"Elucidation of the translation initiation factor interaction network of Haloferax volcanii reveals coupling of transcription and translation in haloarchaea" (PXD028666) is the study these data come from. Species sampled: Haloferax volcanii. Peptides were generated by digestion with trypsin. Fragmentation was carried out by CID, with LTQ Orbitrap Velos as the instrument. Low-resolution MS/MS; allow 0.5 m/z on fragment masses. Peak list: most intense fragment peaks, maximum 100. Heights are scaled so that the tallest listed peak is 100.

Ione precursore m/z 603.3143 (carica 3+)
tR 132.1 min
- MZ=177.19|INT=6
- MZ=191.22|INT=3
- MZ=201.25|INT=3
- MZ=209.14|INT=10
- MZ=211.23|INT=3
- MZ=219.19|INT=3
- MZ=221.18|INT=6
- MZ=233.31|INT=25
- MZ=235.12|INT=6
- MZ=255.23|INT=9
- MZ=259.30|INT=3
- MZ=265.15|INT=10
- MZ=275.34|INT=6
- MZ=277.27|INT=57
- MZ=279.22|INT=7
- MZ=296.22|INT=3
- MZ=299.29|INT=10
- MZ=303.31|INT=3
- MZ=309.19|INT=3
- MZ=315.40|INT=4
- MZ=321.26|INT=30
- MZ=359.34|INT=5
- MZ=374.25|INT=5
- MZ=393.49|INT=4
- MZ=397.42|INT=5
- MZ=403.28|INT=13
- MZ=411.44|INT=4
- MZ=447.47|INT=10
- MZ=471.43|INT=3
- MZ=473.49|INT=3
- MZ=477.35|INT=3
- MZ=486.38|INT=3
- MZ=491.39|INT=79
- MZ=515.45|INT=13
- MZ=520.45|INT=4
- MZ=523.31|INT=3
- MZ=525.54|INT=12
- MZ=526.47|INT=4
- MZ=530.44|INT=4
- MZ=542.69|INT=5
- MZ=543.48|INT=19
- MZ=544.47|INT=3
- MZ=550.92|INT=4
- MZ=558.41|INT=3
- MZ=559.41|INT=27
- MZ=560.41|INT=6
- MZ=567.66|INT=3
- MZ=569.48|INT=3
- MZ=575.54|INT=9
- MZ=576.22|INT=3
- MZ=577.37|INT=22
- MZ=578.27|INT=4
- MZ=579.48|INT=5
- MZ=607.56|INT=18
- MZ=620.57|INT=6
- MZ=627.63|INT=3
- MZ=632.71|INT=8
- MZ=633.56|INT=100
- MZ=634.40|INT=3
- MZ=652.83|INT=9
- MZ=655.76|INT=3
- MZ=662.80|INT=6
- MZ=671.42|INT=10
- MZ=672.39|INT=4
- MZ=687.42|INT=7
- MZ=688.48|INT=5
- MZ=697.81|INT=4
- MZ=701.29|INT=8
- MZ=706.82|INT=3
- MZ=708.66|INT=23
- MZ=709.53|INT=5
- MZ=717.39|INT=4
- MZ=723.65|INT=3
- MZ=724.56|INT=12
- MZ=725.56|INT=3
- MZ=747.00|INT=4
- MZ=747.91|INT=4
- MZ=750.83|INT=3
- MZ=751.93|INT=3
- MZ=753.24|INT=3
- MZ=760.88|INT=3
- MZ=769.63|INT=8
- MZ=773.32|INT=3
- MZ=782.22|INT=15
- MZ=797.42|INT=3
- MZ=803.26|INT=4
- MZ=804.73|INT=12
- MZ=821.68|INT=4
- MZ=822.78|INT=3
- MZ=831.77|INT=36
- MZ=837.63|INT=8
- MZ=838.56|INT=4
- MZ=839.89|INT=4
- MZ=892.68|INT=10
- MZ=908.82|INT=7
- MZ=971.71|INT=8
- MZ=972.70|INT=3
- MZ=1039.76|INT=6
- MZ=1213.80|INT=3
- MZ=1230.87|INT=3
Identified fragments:
- 393.49: y3
- 579.48: y4
- 821.68: y6
- 892.68: y7
- 1039.76: y8
- 520.45: y8++
- 633.56: y10++
- 804.73: y13++
- 201.25: b2
- 543.48: b5
- 769.63: b7
- 782.22: b13++
- 831.77: b14++
- 397.42: b4-H2O
- 525.54: b5-H2O
- 515.45: a5
- 708.66: y5 or b12++
- 544.47: b5 isotope
Proposed peptides:
1) LSLTQPEM[+15.9949]ALEWFVK: 55%
2) LSLTQPEMALEW[+15.9949]FVK: 45%
Observed mass: 1806.921 Da